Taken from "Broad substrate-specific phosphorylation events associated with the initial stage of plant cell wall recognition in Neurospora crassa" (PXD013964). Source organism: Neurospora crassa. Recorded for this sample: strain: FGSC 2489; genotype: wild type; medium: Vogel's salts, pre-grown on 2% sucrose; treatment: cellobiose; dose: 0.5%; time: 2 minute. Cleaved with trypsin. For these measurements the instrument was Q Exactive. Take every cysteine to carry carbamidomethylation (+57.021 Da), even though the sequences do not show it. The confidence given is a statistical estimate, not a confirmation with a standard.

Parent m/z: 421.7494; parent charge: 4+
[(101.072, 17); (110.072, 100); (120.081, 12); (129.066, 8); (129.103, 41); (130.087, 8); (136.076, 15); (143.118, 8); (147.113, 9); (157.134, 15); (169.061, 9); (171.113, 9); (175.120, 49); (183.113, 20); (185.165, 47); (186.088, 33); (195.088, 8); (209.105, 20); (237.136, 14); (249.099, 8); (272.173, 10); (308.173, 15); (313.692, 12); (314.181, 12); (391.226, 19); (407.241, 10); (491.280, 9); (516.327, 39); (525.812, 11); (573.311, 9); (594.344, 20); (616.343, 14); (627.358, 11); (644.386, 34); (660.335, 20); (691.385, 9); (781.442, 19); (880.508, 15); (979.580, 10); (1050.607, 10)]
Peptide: VIGQVHAVVHQGGVKR (very high, 99%)
Elemental formula: C74H126N26O19
Calculated mass: 1682.9693 Da
Precursor mass error: -0.5 ppm
Intensity explained: 71%
Protein: Cell wall biogenesis protein Ecm15 (NCU06201, U9W4M3)
Location: 103-118
Species: Neurospora crassa
Measured neutral mass: 1682.968 Da
Order not fixed by the main ion series: V1-I2, G3-V5, G12-V14
Ions assigned: [(175.120, "y1"), (516.327, "y5"), (644.386, "y6"), (781.442, "y7"), (391.226, "y7 2+"), (880.508, "y8"), (979.580, "y9"), (1050.607, "y10"), (525.812, "y10 2+"), (594.344, "y11 2+"), (491.280, "y14 3+"), (691.385, "b14 2+"), (627.358, "y6-NH3"), (314.181, "y6-NH3 2+"), (185.165, "a2"), (143.118, "int IG-CO"), (171.113, "int IG"), (186.088, "int GQ"), (209.105, "int HA"), (237.136, "int VH"), (308.173, "int VHA"), (407.241, "int VHAV"), (101.072, "Q immonium"), (110.072, "H immonium")]